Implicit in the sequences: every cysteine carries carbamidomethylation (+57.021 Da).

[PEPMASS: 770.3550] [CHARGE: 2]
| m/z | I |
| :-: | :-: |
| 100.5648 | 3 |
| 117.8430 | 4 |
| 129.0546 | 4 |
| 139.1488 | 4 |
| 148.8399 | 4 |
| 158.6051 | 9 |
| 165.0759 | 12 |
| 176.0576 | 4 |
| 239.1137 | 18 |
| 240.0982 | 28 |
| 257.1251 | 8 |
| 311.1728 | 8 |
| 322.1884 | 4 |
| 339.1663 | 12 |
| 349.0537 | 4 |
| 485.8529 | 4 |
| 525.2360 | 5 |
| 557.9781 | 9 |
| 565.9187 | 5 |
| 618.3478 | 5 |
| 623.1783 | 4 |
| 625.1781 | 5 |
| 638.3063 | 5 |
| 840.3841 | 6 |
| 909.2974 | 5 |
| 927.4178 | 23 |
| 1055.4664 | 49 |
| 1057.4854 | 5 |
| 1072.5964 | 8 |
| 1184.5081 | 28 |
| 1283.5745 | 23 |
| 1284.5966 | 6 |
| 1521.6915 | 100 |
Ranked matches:
#1 QQVEGASAMGQMFR [secure, 99%]
Elemental formula: C63H102N20O21S2
Precursor mass error: -1.0 ppm
Cleavages seen: 7 of 13
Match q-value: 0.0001
From protein: Protein YdgA (ydgA, P77804)
Measured neutral mass: 1538.695 Da
Residues the ladder does not order: G5-A6, A8-M9, G10-M12, F13-R14
Assigned peaks: 322.1884: y2, 638.3063: y5, 840.3841: y7, 927.4178: y8, 1055.4664: y10, 1184.5081: y11, 1283.5745: y12, 257.1251: b2, 239.1137: b2-H2O, 240.0982: b2-NH3, 339.1663: b3-NH3, 525.2360: b5-NH3

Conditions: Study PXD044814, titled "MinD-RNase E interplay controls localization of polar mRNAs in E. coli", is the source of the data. Species: Escherichia coli. The study asks which proteins localize E. coli mRNAs to the cell poles. Polar transcripts tagged with MS2 binding sites, or an untagged binding-site control, were expressed in a minicell-producing strain. Proteins bound to MS2-GFP were pulled down from purified minicells with anti-GFP and identified by LC-MS/MS. Sample details: strain: chi1488 (minicell-producing); material: minicells (cell poles); extract: anti-GFP pull-down of MS2-GFP-bound RNA, on-bead tryptic digest. Proteins were digested with trypsin. The spectra were recorded on Q Exactive Plus. Fragment m/z values are singly charged equivalents where a charge could be assigned, and as recorded otherwise.